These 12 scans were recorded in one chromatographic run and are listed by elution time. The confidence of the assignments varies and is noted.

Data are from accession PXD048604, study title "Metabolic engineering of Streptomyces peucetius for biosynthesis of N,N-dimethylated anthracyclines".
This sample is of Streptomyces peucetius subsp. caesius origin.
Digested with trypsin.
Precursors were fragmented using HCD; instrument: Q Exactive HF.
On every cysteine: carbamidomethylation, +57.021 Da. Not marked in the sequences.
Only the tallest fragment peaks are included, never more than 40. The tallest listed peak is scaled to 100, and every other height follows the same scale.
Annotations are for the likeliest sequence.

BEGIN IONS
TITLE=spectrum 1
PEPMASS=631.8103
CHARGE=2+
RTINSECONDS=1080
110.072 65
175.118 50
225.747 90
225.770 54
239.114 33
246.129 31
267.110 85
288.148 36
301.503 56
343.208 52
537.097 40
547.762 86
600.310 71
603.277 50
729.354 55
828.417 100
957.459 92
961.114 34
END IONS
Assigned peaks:
175.118 → y1
343.208 → y3
600.310 → y6
729.354 → y7
828.417 → y8
957.459 → y9
547.762 → y10^2
288.148 → b3-H2O
239.114 → int(HE-CO)
267.110 → int(HE)
110.072 → imm(H)
Peptide: APHEVEAGEPAR, probability 98%
Molecular formula: C53H83N17O19 | Theoretical neutral mass: 1261.6051 Da | Bond coverage: 7 of 11 | Measured neutral mass: 1261.606 Da

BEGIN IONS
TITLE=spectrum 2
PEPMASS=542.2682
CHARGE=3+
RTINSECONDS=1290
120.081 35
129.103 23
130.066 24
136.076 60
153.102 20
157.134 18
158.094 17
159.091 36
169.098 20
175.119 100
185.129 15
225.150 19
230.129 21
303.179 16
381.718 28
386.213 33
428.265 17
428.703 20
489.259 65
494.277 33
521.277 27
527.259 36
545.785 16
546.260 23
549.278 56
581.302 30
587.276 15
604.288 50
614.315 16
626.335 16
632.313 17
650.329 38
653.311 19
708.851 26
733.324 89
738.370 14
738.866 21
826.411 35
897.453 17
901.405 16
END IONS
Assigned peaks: no assignments
Peptide: not identified
Measured neutral mass: 1623.783 Da

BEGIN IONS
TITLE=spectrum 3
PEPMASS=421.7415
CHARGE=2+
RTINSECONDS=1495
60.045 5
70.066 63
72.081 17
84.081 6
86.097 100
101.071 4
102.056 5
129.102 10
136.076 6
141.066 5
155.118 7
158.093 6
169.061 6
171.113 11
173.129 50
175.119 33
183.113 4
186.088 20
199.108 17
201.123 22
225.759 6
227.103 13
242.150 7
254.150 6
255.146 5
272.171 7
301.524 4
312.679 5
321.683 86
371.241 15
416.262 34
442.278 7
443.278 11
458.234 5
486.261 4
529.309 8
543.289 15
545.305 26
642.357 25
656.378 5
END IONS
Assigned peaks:
175.119 → y1
416.262 → y3
545.305 → y4
642.357 → y5
321.683 → y5^2
201.123 → b2
158.093 → y1-NH3
312.679 → y5-H2O^2
183.113 → b2-H2O
173.129 → a2
199.108 → int(PE-CO)
227.103 → int(PE)
242.150 → int(LQ)
60.045 → imm(S)
70.066 → imm(P)
86.097 → imm(L/I)
101.071 → imm(Q)
102.056 → imm(E)
Peptide: LSPELQR, probability 50%
Measured neutral mass: 841.468 Da

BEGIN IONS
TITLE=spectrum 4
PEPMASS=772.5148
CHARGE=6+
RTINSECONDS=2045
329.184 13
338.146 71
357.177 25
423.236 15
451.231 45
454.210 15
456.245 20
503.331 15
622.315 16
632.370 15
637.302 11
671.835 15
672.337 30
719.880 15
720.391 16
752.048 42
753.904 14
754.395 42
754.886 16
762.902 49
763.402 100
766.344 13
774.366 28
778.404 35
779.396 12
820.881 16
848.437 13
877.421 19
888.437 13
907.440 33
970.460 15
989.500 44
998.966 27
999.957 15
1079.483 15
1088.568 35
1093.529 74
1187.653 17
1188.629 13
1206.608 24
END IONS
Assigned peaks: no assignments
Peptide: unidentified
Measured neutral mass: 4629.045 Da
Seems to contain ions of: AEHIWEGVSSATTR [z=2] - b3 338.146, b4 451.231, y6 622.315, y8 778.404, y10 1093.529, y11 1206.608

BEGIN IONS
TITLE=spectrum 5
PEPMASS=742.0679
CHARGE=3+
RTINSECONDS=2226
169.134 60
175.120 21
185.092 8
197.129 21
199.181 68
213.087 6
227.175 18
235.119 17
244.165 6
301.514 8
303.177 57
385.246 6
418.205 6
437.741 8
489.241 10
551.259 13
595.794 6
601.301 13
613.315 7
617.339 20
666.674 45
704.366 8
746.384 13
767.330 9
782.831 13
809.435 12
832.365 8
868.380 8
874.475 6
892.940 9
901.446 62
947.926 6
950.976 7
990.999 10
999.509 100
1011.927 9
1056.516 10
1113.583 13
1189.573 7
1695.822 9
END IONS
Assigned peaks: no assignments
Peptide: no confident match
Measured neutral mass: 2223.182 Da

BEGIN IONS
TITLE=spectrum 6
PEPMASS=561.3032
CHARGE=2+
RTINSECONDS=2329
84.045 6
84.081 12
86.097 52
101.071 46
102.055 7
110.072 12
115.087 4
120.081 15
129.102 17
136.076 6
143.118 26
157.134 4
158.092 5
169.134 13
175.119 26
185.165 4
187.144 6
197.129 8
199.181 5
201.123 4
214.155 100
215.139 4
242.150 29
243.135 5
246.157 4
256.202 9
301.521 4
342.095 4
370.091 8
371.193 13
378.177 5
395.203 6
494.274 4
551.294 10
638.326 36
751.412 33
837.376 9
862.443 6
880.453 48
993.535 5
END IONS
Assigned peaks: no assignments
Peptide: none found
Measured neutral mass: 1120.592 Da

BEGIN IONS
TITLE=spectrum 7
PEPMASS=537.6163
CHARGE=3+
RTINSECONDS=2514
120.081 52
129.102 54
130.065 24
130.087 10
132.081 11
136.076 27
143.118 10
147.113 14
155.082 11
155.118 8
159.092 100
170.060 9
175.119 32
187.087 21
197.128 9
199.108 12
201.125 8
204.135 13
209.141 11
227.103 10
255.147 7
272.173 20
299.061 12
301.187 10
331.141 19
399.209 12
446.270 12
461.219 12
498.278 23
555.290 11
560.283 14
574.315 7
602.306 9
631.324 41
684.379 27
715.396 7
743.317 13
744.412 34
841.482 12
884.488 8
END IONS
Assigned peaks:
175.119 → y1
399.209 → y3
498.278 → y4
684.379 → y6
884.488 → y8
129.102 → a2
159.092 → imm(W)
Peptide: GVPEGTWTVSVVSHR, probability 85%
Molecular formula: C71H111N21O22 | Theoretical neutral mass: 1609.8213 Da | Bond coverage: 5 of 14 | Measured neutral mass: 1609.827 Da

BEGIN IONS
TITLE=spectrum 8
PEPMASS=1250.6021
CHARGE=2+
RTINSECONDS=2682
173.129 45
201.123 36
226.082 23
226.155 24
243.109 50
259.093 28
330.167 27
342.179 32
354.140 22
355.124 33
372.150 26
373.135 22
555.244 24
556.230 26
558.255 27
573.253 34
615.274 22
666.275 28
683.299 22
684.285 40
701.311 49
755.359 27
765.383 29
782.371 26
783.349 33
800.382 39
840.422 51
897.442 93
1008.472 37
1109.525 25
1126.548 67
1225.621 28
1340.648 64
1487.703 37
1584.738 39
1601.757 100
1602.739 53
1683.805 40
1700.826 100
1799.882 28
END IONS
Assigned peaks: no assignments
Peptide: no peptide assigned
Measured neutral mass: 2499.190 Da

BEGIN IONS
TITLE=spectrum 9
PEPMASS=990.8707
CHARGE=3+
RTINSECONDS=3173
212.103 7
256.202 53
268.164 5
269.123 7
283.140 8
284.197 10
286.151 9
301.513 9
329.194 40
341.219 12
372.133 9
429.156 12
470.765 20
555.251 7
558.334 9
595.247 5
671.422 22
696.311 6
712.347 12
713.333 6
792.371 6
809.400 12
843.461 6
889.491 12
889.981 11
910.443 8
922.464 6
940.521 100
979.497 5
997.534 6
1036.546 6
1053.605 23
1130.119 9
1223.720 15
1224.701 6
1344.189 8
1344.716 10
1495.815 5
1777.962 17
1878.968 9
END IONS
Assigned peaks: no assignments
Peptide: unknown
Measured neutral mass: 2969.590 Da

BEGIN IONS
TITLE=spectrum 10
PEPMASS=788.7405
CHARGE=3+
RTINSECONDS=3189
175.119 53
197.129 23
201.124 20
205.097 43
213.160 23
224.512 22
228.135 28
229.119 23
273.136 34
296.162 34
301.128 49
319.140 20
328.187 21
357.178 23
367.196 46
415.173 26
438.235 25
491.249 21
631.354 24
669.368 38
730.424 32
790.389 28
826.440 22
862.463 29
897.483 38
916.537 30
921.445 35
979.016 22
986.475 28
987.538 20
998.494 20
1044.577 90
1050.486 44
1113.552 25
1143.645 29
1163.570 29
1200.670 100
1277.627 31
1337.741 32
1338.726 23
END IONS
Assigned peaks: no assignments
Peptide: none found
Measured neutral mass: 2363.200 Da

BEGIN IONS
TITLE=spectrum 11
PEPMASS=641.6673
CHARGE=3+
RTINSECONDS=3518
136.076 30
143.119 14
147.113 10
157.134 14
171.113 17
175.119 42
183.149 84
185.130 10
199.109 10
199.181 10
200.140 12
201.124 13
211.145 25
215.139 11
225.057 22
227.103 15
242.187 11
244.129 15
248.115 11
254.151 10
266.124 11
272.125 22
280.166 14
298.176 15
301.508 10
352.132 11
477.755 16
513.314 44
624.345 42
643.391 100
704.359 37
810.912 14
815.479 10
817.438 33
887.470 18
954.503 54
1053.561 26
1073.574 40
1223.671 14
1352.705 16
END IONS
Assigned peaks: no assignments
Peptide: none found
Measured neutral mass: 1921.980 Da

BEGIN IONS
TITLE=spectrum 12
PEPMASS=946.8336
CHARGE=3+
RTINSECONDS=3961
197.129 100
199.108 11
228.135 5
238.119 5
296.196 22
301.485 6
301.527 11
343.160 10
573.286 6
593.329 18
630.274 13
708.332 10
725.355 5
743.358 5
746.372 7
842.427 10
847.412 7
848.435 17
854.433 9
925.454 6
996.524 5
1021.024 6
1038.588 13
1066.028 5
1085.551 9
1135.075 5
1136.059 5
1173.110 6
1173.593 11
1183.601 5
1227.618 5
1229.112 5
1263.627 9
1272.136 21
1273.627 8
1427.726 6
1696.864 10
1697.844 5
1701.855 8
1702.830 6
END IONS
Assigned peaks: no assignments
Peptide: unknown
Measured neutral mass: 2837.479 Da